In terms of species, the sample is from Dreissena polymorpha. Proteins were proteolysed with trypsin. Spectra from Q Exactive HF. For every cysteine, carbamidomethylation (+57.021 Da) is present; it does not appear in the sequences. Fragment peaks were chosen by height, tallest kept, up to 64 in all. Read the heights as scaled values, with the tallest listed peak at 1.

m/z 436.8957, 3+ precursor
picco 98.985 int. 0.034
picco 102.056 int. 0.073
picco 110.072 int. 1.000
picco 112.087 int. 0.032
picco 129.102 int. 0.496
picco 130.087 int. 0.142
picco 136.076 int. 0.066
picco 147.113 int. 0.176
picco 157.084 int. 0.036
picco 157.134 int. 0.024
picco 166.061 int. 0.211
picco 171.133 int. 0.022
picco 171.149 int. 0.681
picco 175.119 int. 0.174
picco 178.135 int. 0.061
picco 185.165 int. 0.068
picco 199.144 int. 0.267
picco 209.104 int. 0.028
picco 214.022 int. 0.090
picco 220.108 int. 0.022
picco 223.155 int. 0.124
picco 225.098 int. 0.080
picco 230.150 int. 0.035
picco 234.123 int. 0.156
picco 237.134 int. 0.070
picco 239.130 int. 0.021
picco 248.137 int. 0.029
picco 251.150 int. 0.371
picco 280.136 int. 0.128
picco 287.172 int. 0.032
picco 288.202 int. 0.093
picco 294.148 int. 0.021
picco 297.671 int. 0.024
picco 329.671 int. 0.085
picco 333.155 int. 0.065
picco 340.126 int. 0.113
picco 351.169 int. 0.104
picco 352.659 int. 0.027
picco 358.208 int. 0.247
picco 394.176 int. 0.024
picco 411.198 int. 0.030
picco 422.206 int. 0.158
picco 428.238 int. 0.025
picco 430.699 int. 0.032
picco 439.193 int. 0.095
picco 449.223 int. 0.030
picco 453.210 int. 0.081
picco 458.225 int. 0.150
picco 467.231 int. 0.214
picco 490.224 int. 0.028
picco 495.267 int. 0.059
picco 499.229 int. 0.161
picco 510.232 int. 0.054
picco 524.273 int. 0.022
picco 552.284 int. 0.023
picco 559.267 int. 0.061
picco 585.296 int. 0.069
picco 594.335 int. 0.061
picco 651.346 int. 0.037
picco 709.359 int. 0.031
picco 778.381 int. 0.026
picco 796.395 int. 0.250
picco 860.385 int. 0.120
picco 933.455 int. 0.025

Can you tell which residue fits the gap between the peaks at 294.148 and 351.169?
The gap amounts to 57.021; the matching residue is glycine (G) at residue mass 57.021.

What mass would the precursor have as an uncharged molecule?
By the relation M = (m/z − 1.00728) × 3, M is 1307.665 Da.

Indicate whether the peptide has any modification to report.
Yes, the peptide has oxidation on M11.

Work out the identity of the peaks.
y1 +K at 147.113, y2 +M(ox) at 294.148, y3 +G at 351.169, y4 +A at 422.206, y5 +H at 559.267, y5++ at 280.136, y6++ +V at 329.671, y8 +SD at 860.385, y8++ at 430.699, y9++ +H at 499.229, y9+++ at 333.155, b2 +VV at 199.144, b6 at 651.346, y1-H2O at 129.102, y1-NH3 at 130.087, y2-CH4SO at 230.150, y3-CH4SO at 287.172, y4-CH4SO at 358.208, y5-CH4SO at 495.267, y5-CH4SO++ at 248.137, y6-CH4SO at 594.335, y6-CH4SO++ at 297.671, y7-CH4SO at 709.359, y8-CH4SO at 796.395, y9-CH4SO at 933.455, y9-CH4SO++ at 467.231, y9-H2O++ at 490.224, a2 at 171.149, HA internal at 209.104, LH-CO internal at 223.155, HS internal at 225.098, VH internal at 237.134, LH internal at 251.150, HSD internal at 340.126, HSDV internal at 439.193, LHSD internal at 453.210, imm. H at 110.072

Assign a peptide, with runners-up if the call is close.
VVLHSDVHAGM(ox)K (confidence 99%)